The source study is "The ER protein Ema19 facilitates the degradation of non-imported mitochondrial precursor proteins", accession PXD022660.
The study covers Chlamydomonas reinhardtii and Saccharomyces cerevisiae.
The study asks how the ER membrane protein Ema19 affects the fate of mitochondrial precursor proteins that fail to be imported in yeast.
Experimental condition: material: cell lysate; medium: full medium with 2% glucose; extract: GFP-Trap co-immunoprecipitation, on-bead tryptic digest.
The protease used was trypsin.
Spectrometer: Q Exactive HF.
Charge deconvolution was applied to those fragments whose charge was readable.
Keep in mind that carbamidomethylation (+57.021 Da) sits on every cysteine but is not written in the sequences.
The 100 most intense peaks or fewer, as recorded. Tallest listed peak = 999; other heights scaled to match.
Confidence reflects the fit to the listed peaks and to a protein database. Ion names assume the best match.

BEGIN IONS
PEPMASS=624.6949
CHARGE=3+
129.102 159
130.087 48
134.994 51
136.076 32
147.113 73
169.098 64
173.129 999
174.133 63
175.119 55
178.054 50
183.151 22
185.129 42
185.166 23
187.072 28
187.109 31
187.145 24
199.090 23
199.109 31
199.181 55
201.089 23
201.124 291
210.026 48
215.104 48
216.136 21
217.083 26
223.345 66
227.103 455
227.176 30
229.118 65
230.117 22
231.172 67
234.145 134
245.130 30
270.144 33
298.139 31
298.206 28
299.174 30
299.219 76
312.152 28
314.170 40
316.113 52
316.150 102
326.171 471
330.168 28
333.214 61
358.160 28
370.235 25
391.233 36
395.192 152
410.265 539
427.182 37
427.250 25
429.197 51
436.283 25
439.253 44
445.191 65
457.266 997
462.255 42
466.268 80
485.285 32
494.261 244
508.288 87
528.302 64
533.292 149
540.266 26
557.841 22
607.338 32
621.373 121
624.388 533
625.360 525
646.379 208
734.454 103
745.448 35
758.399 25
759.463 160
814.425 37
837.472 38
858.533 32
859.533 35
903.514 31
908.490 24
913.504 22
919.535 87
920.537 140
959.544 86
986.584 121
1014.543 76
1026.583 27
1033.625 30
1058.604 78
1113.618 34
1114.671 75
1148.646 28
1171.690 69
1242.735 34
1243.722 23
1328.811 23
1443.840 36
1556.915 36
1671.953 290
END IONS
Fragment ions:
- 129.10: y(1)-H2O
- 130.09: y(1)-NH3
- 147.11: y(1)
- 173.13: a(2)
- 174.13: a(2) isotope
- 201.12: b(2)
- 216.14: y(2)-H2O
- 234.15: y(2)
- 298.14: b(3)-H2O
- 314.17: internal IAE
- 316.15: b(3)
- 330.17: internal LDT
- 333.21: y(3)
- 445.19: internal DLDT
- 462.26: y(4)
- 485.29: y(9)-NH3++
- 533.29: y(5)
- 557.84: y(10)++
- 646.38: y(6)
- 758.40: b(7)
- 759.46: y(7)
- 858.53: y(8)
- 859.53: y(8) isotope
- 986.58: y(9)
- 1014.54: b(9)
- 1113.62: b(10)
- 1114.67: y(10)
- 1328.81: y(12)
- 1443.84: y(13)
- 1556.92: y(14)
- 1671.95: y(15)
Rank 1: SLDLDTIKQVIIAEVSK [high]
Precursor mass error: +0.7 ppm
Share of listed intensity explained: 34%
Protein match: Eukaryotic translation initiation factor 3 subunit A (RPG1, P38249)
Protein positions: 691-707
Organism: Saccharomyces cerevisiae
Precursor neutral mass: 1871.063 Da
Order not fixed by the main ion series: S1-L2, T6-I7